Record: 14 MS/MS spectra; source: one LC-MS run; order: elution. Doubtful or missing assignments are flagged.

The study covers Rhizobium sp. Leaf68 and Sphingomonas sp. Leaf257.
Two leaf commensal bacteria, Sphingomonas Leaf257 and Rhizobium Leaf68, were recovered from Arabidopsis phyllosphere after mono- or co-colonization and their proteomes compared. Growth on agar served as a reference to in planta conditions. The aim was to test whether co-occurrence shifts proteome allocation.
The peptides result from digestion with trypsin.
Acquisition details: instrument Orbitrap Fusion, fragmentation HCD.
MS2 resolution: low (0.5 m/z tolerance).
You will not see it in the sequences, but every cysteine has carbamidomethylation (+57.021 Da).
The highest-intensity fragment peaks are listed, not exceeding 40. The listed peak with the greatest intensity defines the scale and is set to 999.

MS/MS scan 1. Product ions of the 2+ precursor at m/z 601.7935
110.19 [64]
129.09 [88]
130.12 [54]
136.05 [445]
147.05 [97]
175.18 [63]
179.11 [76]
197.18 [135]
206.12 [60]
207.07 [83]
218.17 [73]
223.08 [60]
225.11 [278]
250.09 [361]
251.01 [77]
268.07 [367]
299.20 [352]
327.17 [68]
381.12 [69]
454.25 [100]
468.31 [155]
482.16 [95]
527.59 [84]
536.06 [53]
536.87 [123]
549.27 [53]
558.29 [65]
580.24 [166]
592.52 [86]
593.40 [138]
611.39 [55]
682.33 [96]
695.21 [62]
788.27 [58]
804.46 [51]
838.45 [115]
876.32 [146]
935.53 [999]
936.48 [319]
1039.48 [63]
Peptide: [Carbamyl]-SHPGVAETYAK
Probability: 0.85
Molecular formula: C52H79N15O18; Calculated mass: 1201.5728 Da; Share of listed intensity explained: 61%; Cleavages seen: 9 of 10
Identified fragments:
147.05 y1
218.17 y2
381.12 y3
482.16 y4
611.39 y5
682.33 y6
838.45 y8
935.53 y9
468.31 y9++
536.87 y10++
268.07 b2
129.09 y1-H2O
250.09 b2-H2O
804.46 b8-H2O
1039.48 b10-NH3
110.19 imm(H)
136.05 imm(Y)
936.48 y9 isotope

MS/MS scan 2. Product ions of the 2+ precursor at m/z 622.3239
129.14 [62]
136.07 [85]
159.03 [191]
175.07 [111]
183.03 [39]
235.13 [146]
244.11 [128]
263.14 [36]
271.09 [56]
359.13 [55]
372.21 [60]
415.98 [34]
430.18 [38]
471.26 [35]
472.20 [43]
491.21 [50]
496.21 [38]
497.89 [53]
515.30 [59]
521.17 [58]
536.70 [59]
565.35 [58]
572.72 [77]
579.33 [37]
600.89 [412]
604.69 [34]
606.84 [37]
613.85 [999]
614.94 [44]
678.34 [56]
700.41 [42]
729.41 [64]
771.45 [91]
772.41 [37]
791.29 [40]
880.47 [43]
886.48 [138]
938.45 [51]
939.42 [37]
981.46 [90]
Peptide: [Carbamyl]-AREDEQLAIR
Probability: 0.80
Identified fragments:
175.07 y1
359.13 y3
472.20 y4
729.41 y6
565.35 y9++
515.30 b4
938.45 b8-H2O
372.21 a3

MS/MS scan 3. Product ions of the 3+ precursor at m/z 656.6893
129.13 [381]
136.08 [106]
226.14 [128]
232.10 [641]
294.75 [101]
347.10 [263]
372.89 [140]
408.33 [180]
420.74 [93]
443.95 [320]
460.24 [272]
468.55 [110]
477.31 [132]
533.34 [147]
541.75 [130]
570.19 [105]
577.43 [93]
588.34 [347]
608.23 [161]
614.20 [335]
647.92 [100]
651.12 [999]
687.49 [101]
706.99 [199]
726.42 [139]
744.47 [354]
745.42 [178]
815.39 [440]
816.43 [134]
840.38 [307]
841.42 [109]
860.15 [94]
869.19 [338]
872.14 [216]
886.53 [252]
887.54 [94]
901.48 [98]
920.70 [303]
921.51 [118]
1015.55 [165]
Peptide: KPNTDGLNLEAAGVKLN[Deamidated]GR
Probability: 0.99
Molecular formula: C83H142N26O29; Calculated mass: 1967.0436 Da; Share of listed intensity explained: 74%; Cleavages seen: 14 of 18
Identified fragments:
232.10 y2
347.10 y3
460.24 y4
588.34 y5
294.75 y5++
687.49 y6
744.47 y7
372.89 y7++
815.39 y8
408.33 y8++
886.53 y9
443.95 y9++
1015.55 y10
706.99 y14++
872.14 y17++
920.70 y18++
614.20 y18+++
226.14 b2
726.42 b7
840.38 b8
420.74 b8++
477.31 b9++
541.75 b10++
577.43 b11++
869.19 b17++
860.15 b17-H2O++
745.42 y7 isotope
816.43 y8 isotope
841.42 b8 isotope
887.54 y9 isotope

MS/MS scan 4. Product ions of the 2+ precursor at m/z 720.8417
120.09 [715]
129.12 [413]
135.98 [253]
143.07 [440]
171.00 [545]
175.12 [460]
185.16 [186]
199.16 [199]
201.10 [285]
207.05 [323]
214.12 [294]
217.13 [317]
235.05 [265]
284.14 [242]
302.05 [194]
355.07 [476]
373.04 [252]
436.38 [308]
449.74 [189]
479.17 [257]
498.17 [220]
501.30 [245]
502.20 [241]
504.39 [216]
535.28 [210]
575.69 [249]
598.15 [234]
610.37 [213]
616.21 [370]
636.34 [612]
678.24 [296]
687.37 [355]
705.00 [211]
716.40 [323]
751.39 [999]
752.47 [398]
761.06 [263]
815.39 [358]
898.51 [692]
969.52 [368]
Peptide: VAEGDAFN[Deamidated]SFQVR
Probability: 0.98
Molecular formula: C63H93N17O22; Calculated mass: 1439.6681 Da; Share of listed intensity explained: 40%; Cleavages seen: 6 of 12
Identified fragments:
175.12 y1
636.34 y5
751.39 y6
898.51 y7
449.74 y7++
969.52 y8
171.00 b2
143.07 a2
120.09 imm(F)
752.47 y6 isotope

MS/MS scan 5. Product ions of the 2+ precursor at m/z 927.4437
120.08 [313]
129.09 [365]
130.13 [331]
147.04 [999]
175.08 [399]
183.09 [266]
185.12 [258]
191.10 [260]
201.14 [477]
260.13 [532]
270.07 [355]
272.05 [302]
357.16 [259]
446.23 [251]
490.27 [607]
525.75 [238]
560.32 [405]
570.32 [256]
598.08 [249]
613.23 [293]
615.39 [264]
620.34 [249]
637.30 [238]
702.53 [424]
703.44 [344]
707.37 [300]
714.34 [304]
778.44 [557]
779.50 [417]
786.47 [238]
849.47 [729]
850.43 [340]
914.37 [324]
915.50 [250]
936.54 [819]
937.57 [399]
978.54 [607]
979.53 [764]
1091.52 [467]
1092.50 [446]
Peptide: ISSSDGSQIEAAM[Oxidation]NWIK via the M+1 peak
Probability: 0.99
Molecular formula: C78H125N21O29S; Calculated mass: 1851.8673 Da; Share of listed intensity explained: 47%; Cleavages seen: 10 of 16
Identified fragments:
147.04 y1
446.23 y3
560.32 y4
707.37 y5
778.44 y6
849.47 y7
978.54 y8
1091.52 y9
201.14 b2
490.27 b5
129.09 y1-H2O
183.09 b2-H2O
270.07 b3-H2O
357.16 b4-H2O
260.13 a3 or y2
850.43 y7 isotope

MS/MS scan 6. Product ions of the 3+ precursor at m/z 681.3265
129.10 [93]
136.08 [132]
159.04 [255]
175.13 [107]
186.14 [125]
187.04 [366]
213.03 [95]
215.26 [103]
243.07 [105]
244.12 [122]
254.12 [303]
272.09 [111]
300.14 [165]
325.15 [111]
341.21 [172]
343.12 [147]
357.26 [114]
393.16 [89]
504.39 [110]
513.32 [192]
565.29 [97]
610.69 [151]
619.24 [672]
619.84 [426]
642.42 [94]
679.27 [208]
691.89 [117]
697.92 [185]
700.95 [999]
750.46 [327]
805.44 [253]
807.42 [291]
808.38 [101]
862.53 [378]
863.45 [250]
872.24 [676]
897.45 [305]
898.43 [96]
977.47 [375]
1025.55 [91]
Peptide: N[Deamidated]AIENVYPDKFANFNER
Probability: 0.95
Molecular formula: C91H132N24O30; Calculated mass: 2040.9541 Da; Share of listed intensity explained: 63%; Cleavages seen: 10 of 16
Identified fragments:
175.13 y1
565.29 y4
679.27 y5
897.45 y7
1025.55 y8
513.32 y8++
619.24 y10++
700.95 y11++
807.42 y13++
872.24 y14++
187.04 b2
300.14 b3
215.26 b4++
642.42 b6
805.44 b7
504.39 y8-H2O++
691.89 y11-H2O++
159.04 a2
272.09 a3 or b5++
750.46 y6 or y12++
136.08 imm(Y)
898.43 y7 isotope

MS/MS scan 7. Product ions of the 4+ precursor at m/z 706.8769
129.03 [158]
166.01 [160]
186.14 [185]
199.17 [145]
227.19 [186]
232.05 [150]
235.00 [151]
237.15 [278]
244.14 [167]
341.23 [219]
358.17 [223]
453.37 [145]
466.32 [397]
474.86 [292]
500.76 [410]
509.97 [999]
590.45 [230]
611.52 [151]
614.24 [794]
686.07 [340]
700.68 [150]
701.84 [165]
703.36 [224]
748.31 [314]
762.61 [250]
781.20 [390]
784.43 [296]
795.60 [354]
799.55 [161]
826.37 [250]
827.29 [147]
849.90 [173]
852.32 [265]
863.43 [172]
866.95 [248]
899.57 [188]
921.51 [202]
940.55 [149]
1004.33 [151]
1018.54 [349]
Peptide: VHMAAIGHPIVGDGKYGGAAAFLTGGISR via the M+1 peak
Probability: 0.85
Molecular formula: C126H199N37O35S; Calculated mass: 2822.4650 Da; Share of listed intensity explained: 22%; Cleavages seen: 8 of 28
Identified fragments:
590.45 y6
703.36 y7
921.51 y9
849.90 y18++
1004.33 y21++
863.43 y27+++
237.15 b2
852.32 b17++
611.52 b19+++
244.14 y2-H2O
358.17 y3-NH3

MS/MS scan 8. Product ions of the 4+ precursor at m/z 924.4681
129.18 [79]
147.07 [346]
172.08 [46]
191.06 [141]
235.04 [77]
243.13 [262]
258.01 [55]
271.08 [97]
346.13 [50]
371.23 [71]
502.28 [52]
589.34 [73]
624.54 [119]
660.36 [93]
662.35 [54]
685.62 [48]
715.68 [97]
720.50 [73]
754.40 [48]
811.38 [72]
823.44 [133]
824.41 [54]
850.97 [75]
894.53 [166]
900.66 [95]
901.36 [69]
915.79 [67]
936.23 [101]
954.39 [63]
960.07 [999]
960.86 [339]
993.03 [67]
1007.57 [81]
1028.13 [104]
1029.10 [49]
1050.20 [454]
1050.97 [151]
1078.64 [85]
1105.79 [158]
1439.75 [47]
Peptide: EYVRGGGVPCLIAIHQDASGNAHDVALAYASGVGGGR
Probability: 0.90
Molecular formula: C158H248N50O51S; Calculated mass: 3693.8070 Da; Share of listed intensity explained: 59%; Cleavages seen: 15 of 36
Identified fragments:
346.13 y4
502.28 y6
589.34 y7
660.36 y8
823.44 y9
894.53 y10
1007.57 y11
1078.64 y12
715.68 y15++
915.79 y20++
1105.79 y23++
993.03 y30+++
1050.20 y33+++
147.07 b2++
662.35 b6
1028.13 y22-H2O++
960.07 y29+++ or b18-H2O++
824.41 y9 isotope

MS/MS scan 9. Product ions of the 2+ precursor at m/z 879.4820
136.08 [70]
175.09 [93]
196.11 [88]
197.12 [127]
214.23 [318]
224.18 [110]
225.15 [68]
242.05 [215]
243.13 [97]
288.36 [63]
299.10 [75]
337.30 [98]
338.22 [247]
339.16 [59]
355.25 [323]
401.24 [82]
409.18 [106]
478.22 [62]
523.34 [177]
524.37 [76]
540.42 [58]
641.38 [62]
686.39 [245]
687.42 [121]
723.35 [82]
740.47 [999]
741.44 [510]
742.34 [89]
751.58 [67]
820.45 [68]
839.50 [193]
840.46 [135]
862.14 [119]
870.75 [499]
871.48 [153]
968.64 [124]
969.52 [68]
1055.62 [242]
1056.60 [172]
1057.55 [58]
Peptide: QLLANYTN[Deamidated]VPQNLIR
Probability: 0.55
Other possibilities: QLLANYTNVPQN[Deamidated]LIR 0.25; QLLANYTNVPQ[Deamidated]NLIR 0.05
These differ only in where the modification sits.
Identified fragments for the leading candidate:
175.09 y1
288.36 y2
401.24 y3
740.47 y6
839.50 y7
478.22 y8++
1055.62 y9
242.05 b2
355.25 b3
540.42 b5
723.35 y6-NH3
224.18 b2-H2O
337.30 b3-H2O
338.22 b3-NH3
409.18 b4-NH3
523.34 b5-NH3
686.39 b6-NH3
214.23 a2
870.75 p-H2O++
136.08 imm(Y)
524.37 b5-NH3 isotope
687.42 b6-NH3 isotope
741.44 y6 isotope
840.46 y7 isotope
1056.60 y9 isotope

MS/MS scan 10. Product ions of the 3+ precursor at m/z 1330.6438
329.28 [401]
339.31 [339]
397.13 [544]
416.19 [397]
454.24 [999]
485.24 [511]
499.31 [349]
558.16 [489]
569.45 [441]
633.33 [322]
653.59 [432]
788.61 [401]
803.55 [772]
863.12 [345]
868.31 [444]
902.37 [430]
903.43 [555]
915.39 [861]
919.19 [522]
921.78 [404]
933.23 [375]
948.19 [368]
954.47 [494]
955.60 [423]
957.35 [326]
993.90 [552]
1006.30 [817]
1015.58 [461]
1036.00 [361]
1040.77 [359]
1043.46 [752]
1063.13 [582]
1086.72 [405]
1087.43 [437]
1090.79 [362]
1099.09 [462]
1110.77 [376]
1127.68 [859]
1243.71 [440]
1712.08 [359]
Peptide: AMGHGDAYDATLAAFDKENPGAATIDRYEHLAIQDIK via the M+1 peak
Probability: 0.90
Molecular formula: C174H266N48O58S; Calculated mass: 3987.9061 Da; Share of listed intensity explained: 28%; Cleavages seen: 7 of 36
Identified fragments:
1006.30 y18++
1127.68 y20++
397.13 b4
454.24 b5
569.45 b6
803.55 b8
933.23 b18++
1063.13 y19++ or y29+++

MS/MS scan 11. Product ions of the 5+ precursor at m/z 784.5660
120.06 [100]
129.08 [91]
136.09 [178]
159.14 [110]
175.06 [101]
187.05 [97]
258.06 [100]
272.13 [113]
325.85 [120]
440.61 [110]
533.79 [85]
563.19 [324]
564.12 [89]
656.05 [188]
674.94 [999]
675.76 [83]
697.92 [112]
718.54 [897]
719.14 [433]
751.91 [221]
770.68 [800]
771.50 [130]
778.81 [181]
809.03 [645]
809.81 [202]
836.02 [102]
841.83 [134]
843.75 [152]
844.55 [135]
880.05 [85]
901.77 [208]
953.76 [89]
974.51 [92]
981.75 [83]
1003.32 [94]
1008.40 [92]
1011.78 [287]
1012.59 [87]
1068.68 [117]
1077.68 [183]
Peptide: TGTATVNHDYGYDVDGVMGYDFGGFRLETEVGYRR via the M+1 peak
Probability: 0.90
Molecular formula: C172H249N47O57S; Calculated mass: 3916.7751 Da; Share of listed intensity explained: 55%; Cleavages seen: 9 of 34
Identified fragments:
175.06 y1
325.85 y5++
901.77 y15++
1011.78 y17++
674.94 y17+++
718.54 y18+++
809.03 y21+++
841.83 y22+++
953.76 y25+++
159.14 b2
770.68 y20+++ or y13++
120.06 imm(F)
136.09 imm(Y)

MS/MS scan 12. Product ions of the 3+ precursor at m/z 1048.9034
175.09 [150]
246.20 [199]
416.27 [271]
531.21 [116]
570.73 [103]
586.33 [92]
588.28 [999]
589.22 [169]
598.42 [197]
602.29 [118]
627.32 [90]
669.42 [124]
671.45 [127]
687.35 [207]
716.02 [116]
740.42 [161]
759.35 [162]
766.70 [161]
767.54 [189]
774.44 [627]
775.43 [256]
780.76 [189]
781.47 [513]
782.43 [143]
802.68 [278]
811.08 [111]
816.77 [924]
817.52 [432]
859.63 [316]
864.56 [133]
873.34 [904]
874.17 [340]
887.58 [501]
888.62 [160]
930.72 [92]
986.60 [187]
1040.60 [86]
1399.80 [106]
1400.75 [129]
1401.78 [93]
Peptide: VRPQETAPFLVGQHAIPVTVDEFPLVQR via the M+1 peak
Probability: 0.35
Other possibilities: VRPQETAPFLVGQ[Deamidated]HAIPVTVDEFPLVQR 0.35; VRPQ[Deamidated]ETAPFLVGQHAIPVTVDEFPLVQR 0.05
Identified fragments for the leading candidate:
175.09 y1
759.35 y6
602.29 y10++
1399.80 y12
669.42 y18+++
570.73 b10++
780.76 b14++
816.77 b15++
873.34 b16++
986.60 y8-NH3

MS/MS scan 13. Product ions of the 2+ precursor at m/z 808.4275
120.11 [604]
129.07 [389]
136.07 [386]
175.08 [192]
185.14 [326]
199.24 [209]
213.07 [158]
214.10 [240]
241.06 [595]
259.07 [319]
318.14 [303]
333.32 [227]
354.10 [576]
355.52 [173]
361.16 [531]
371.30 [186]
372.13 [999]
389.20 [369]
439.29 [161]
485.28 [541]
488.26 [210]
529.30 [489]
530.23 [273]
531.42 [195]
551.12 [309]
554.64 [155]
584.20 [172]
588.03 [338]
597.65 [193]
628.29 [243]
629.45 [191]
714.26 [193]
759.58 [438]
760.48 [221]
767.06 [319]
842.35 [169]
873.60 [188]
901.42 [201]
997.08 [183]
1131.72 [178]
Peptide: [Carbamyl]-AGSLIVMNDLAVAGNK
Probability: 0.90
Molecular formula: C68H118N20O23S; Calculated mass: 1614.8399 Da; Share of listed intensity explained: 39%; Cleavages seen: 8 of 15
Identified fragments:
318.14 y3
389.20 y4
488.26 y5
901.42 y9
1131.72 y11
259.07 b3
372.13 b4
485.28 b5
584.20 b6
129.07 y1-H2O
241.06 b3-H2O
354.10 b4-H2O

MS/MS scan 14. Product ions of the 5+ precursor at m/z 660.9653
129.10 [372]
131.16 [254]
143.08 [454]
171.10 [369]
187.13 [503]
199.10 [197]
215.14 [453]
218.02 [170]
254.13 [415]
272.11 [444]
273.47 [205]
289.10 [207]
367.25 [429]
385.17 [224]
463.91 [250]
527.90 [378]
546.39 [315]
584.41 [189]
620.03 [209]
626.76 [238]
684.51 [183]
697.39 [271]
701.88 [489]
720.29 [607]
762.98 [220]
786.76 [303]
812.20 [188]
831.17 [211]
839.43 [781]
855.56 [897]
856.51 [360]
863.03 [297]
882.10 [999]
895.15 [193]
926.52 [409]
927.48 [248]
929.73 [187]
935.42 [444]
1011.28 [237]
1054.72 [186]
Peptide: no confident match